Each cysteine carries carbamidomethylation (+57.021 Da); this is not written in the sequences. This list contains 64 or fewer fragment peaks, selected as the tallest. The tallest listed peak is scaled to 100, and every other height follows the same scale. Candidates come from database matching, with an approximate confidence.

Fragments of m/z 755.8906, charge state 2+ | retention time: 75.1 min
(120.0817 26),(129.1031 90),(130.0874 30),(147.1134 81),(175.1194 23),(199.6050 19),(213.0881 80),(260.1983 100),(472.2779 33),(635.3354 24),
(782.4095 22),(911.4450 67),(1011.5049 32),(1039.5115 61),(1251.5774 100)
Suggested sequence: RMFTVFEQPDLK, probability 0.99
PTMs: none | Elemental formula: C69H107N17O19S | Matched intensity: 95% | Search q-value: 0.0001 | Precursor neutral mass: 1509.767 Da | Residues whose order the peaks leave open: R1-V5, P9-D10
Labelled peaks: 120.08 immonium F | 129.10 y1-H2O | 130.09 y1-NH3 | 147.11 y1 | 213.09 internal PD | 260.20 y2 | 472.28 y4 | 635.34 b5 | 782.41 b6 | 911.45 b7 | 1011.50 a8 | 1039.51 b8 | 1251.58 b10

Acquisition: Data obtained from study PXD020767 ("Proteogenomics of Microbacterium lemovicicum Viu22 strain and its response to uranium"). The sample material stems from Microbacterium sp. LEw-1055. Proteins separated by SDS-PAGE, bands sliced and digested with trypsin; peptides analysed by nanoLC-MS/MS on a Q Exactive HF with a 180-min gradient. Conditions of this sample: strain: Viu22. Digestion protease: trypsin. Instrument | Q Exactive HF.